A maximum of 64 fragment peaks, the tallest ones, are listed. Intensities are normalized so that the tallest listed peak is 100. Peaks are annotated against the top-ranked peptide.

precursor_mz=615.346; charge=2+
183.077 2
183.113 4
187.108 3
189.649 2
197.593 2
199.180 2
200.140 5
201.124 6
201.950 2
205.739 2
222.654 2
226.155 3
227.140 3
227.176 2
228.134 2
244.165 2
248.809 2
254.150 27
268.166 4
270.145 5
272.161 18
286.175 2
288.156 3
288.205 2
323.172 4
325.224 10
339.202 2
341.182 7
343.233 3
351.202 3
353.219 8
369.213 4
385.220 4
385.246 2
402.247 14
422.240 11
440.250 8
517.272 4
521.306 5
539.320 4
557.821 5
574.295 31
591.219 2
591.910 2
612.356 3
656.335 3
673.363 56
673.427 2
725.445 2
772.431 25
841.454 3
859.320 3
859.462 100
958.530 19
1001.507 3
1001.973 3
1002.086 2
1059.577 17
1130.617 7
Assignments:
| m/z | ion |
|---|---|
| 288.205 | y2 |
| 402.247 | y3 |
| 517.272 | y4 |
| 574.295 | y5 |
| 673.363 | y6 |
| 772.431 | y7 |
| 859.462 | y8 |
| 958.530 | y9 |
| 1059.577 | y10 |
| 1130.617 | y11 |
| 272.161 | b3 |
| 385.220 | y3-17 |
| 656.335 | y6-17 |
| 841.454 | y8-18 |
| 254.150 | b3-18 |
| 353.219 | b4-18 |
| 440.250 | b5-18 |
| 539.320 | b6-18 |
| 244.165 | a3 |
| 183.113 | internal TV-18 |
| 187.108 | internal VS |
| 200.140 | internal NL-28 |
| 201.124 | internal TV |
| 228.134 | internal NL |
| 268.166 | internal VSV-18 |
| 270.145 | internal TVS-18 |
| 286.175 | internal VSV |
| 288.156 | internal TVS |
| 385.246 | internal VSVV |
Peptide call: VATVSVVGDNLR [confident, 99%]
Modifications: none
Elemental formula: C52H92N16O18
Theoretical neutral mass: 1228.6776 Da
Explained intensity: 80%
Backbone bonds with an ion: 10 of 11
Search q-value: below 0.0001
From protein: Aspartokinase (lysC, Q8KG73)
Position in protein: 393-404

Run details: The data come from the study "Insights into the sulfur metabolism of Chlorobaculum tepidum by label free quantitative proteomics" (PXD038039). Material from Chlorobaculum tepidum TLS was analysed. Sample details: material: whole cell lysate; time: 40 hours post incubation. Digestion of the proteins employed trypsin. Method used for fragmentation: HCD.